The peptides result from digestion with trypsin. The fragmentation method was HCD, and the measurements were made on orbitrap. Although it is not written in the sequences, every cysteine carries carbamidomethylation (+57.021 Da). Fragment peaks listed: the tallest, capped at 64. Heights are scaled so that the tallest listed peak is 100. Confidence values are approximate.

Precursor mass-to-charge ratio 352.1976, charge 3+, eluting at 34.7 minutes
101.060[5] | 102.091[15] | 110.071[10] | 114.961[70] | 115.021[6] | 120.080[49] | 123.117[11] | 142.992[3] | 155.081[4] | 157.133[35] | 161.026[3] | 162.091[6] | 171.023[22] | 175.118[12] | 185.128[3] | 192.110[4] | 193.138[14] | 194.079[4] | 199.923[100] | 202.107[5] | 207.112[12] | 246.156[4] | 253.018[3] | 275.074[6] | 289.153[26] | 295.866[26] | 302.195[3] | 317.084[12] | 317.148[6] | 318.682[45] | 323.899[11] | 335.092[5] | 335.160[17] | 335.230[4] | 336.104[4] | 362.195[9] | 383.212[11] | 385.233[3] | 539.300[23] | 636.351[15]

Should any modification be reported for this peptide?
Negative.

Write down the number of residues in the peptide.
10 amino acid residues.

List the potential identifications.
1) ALFSPGVHAR | 0.99

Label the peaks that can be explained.
120.080: imm F | 318.682: y6++ | 157.133: a2 | 539.300: y5 | 636.351: y6 | 175.118: y1 | 383.212: y3 | 110.071: imm H | 362.195: y7++ | 246.156: y2 | 192.110: y3++ | 185.128: b2

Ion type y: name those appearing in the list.
y1, y2, y3, y5, y6 and y7.